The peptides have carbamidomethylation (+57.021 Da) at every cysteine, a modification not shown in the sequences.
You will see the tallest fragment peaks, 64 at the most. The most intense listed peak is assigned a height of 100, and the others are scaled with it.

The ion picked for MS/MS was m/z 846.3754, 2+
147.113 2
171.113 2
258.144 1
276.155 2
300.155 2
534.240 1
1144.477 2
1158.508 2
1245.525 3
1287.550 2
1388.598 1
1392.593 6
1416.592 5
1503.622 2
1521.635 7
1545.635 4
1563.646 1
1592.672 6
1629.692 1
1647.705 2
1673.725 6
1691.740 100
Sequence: unassigned
Measured neutral mass: 1690.736 Da

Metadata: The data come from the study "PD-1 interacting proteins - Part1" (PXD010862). Origin (species): Mus musculus. Recorded for this sample: material: CD4+ effector T cells; extract: Strep-Tactin affinity purification of PD-1 complexes. The peptides result from digestion with trypsin. The experiment used Orbitrap Fusion Lumos as its mass spectrometer. Multiply charged fragments may be listed at their singly charged m/z, since the data were charge-deconvoluted.